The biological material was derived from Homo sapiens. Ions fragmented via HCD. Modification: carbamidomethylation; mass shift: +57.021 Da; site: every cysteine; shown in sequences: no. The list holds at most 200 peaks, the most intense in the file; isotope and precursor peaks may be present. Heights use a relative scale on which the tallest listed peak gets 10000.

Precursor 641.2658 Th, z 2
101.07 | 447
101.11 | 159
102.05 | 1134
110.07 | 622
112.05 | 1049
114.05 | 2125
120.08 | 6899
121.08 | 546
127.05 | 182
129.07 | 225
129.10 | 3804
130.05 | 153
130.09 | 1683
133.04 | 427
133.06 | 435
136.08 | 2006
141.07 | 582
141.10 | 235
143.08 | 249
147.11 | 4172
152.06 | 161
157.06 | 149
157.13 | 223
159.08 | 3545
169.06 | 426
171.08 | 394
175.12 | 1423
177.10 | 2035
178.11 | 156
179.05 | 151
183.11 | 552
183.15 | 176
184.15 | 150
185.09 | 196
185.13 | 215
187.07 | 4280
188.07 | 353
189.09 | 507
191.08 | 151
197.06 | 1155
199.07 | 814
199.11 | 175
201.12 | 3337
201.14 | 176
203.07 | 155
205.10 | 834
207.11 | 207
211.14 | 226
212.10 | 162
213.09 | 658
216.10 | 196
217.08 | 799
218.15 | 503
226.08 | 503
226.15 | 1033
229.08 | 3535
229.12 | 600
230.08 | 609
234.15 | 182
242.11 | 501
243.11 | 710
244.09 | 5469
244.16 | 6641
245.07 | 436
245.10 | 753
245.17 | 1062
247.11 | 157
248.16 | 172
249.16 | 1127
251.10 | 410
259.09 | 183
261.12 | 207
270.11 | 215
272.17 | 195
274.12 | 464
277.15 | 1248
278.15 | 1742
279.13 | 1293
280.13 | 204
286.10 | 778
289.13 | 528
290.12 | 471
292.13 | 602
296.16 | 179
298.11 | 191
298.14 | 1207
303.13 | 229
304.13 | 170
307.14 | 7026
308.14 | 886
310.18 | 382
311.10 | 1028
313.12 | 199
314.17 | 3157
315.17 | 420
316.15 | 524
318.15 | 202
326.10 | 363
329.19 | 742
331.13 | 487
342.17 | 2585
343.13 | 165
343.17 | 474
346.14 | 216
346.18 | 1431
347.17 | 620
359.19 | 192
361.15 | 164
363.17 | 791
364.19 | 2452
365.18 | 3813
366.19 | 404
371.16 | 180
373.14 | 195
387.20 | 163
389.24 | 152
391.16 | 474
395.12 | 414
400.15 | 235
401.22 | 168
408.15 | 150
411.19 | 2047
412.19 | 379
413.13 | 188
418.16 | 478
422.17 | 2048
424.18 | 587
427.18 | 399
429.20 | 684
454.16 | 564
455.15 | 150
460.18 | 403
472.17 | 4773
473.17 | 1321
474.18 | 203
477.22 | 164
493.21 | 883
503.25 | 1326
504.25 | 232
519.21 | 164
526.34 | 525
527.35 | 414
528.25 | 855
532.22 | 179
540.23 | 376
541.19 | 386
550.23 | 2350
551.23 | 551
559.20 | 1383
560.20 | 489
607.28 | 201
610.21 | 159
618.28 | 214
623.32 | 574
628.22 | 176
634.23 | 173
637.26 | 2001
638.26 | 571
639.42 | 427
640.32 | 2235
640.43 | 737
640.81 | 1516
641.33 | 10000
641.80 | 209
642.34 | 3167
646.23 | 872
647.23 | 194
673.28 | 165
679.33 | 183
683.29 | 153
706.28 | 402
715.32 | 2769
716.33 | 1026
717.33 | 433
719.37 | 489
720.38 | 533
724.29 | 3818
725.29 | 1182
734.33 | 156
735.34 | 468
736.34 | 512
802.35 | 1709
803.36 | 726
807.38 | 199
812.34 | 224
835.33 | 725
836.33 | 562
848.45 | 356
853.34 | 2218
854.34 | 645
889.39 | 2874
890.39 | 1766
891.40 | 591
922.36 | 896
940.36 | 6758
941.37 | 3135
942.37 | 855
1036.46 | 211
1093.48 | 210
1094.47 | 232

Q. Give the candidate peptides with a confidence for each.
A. (+42.01)-ADISESSGADCK
Probability: 99%

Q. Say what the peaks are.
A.
imm(K): 101.11
imm(E): 102.05
b1: 114.05
y1-H2O: 129.10
y1-NH3: 130.09
imm(C(cam)): 133.04
y1: 147.11
internal SGA: 216.10
b2: 229.08
b2 isotope: 230.08
y2-H2O: 289.13
y2-NH3: 290.12
internal DIS-H2O: 298.14
internal SSGA: 303.13
y2: 307.14
y2 isotope: 308.14
a3: 314.17
a3 isotope: 315.17
internal DIS: 316.15
internal SGAD: 331.13
b3: 342.17
b3 isotope: 343.17
b4-H2O: 411.19
b4-H2O isotope: 412.19
y3: 422.17
b4: 429.20
y4: 493.21
y5-H2O: 532.22
b5-H2O: 540.23
y5: 550.23
y5 isotope: 551.23
y6: 637.26
y6 isotope: 638.26
y7-H2O: 706.28
y7: 724.29
y8-H2O: 835.33
y8-H2O isotope: 836.33
y8: 853.34
y8 isotope: 854.34
y9-H2O: 922.36
y9: 940.36
y9 isotope: 941.37
y9 2nd isotope: 942.37
Likely also present: DAGFSSPDGSDPK, 2+, precursor 640.28. Ions: b2 187.07, b3 244.09, y2 244.16, b4 391.16, y5 503.25, y6 618.28, y7 715.32, y8 802.35, y9 889.39, y10 1036.46, y11 1093.48